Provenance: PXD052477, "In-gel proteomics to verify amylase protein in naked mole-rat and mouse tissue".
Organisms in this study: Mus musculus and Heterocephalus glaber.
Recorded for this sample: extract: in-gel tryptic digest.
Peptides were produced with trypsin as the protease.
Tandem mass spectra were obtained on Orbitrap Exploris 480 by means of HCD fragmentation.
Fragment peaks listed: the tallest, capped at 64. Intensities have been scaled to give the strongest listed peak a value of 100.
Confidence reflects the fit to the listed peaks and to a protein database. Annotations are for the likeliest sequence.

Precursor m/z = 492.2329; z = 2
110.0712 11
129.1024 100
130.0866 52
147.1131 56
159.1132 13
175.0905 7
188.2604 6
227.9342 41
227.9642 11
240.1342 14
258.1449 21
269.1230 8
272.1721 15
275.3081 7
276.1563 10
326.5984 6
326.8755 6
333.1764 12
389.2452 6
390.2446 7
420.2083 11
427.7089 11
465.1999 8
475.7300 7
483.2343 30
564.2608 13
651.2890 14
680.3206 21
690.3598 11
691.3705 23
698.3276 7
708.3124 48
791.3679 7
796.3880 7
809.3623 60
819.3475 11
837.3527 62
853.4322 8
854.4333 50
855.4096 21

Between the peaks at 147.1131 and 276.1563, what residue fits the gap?
Gap 129.0432: glutamate (E), residue mass 129.0426.

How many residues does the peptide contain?
8 residues long.

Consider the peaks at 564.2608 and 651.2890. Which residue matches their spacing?
Delta = 87.0282; match: serine (S) (residue mass 87.0320).

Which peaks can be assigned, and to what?
y1-H2O 129.1024
y1-NH3 130.0866
y1 147.1131
y2-H2O 258.1449
b2-NH3 269.1230
y2 276.1563
y3 333.1764
y4 420.2083
y7 2+ 427.7089
p-H2O 2+ 483.2343
b4 564.2608
b5 651.2890
a6 680.3206
y6 698.3276
b6 708.3124
a7 809.3623
b7-H2O 819.3475
b7 837.3527
y7 854.4333

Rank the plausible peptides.
1. ERMFSGEK 90%

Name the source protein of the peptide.
Glucose-6-phosphate isomerase (Gpi, A0AAX6RH59, Heterocephalus glaber), residues 82 to 89; number of other genes with the same peptide: 1.

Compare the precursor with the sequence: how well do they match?
Theoretical m/z 492.2344; mass error -3.0 ppm.

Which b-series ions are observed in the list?
b4, b5, b6 and b7.